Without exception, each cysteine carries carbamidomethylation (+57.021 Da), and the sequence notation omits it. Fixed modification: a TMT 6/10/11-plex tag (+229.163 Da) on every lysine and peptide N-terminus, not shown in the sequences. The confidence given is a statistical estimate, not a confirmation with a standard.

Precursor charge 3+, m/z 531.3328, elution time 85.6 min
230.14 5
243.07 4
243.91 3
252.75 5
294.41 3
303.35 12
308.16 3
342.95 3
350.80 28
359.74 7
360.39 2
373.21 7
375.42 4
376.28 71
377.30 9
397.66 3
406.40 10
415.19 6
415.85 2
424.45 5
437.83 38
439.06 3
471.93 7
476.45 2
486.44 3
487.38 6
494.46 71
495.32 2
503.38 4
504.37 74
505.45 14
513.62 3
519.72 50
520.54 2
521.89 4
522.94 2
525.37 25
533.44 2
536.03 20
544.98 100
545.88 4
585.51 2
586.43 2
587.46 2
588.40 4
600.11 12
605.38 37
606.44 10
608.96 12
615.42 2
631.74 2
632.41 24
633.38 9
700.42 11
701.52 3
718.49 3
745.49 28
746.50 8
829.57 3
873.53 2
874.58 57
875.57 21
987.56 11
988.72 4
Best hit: FVGVLELTQK
Certainty: high
Also possible: none
Modifications: only the fixed ones | Formula: C69[13C]8H128N14[15N]2O19 | Monoisotopic mass: 1590.9751 Da | Precursor error: +0.9 ppm | Bonds covered: 7 of 9 | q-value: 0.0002 | Source protein: Sulfate adenylyltransferase (sat, Q31RJ2) | Organism: Synechococcus elongatus | Observed mass: 1590.977 Da | Stretches of unproven order: F1-G3
Ions assigned: 544.98 is b8^2 | 504.37 is y2 | 494.46 is b7^2 | 376.28 is y1 | 874.58 is b6 | 437.83 is b6^2 | 605.38 is y3 | 745.49 is b5 | 525.37 is parent-H2O^3 | 632.41 is b4 | 875.57 is b6 M+1 | 536.03 is b8-H2O^2 | 505.45 is y2 M+1 | 303.35 is y3^2 | 600.11 is b9-H2O^2 or y9-NH3^2 | 700.42 is y4-H2O | 987.56 is b7 | 606.44 is y3 M+1 | 633.38 is b4 M+1 | 746.50 is b5 M+1 | 373.21 is b5^2 | 359.74 is y4^2 | 252.75 is y2^2 | 424.45 is y5^2 | 988.72 is b7 M+1 | 588.40 is y3-NH3 | 718.49 is y4 | 533.44 is b3

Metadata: Sample species: Synechococcus elongatus PCC 7942 = FACHB-805. The sample: strain: PCC 7942; time: dusk; extract: insoluble pellet fraction. The protein sample was treated with trypsin for digestion. Instrument: Orbitrap Fusion Lumos, CID. MS2 resolution: low (0.5 m/z tolerance).